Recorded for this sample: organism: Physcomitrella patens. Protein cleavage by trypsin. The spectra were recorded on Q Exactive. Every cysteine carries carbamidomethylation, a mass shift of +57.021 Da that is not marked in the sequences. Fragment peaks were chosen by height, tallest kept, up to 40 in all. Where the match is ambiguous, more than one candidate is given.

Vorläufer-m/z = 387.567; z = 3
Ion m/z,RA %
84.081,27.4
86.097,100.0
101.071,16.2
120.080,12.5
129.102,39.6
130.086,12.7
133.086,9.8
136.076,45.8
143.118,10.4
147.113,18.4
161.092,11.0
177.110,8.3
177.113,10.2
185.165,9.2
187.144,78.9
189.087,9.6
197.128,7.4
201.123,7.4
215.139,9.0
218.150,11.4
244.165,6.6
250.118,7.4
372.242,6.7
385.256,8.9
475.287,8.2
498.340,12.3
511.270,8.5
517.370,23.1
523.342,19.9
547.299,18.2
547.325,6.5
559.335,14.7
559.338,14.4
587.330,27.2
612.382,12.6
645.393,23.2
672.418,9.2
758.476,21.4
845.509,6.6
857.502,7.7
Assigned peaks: y1 +K 147.113, y2 +A 218.150, y4 +KE 475.287, y6 +GL 645.393, y7 +L 758.476, y8 +S 845.509, b2 +TL 215.139, y1-18 129.102, y1-17 130.086, y2-17 201.123, b2-18 197.128, a2 187.144, int(TS-28) 161.092, int(TS) 189.087, imm(K-17) 84.081, imm(L/I) 86.097
Proposed peptide: TLTSLGLKEAK (99%)
Modifications: none | Theoretical neutral mass: 1159.6812 Da | Intensity explained: 55% | Bonds covered: 7 of 10 | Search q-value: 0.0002 | Precursor neutral mass: 1159.679 Da | Order not shown by the fragments: T1-L2, G6-L7, K8-E9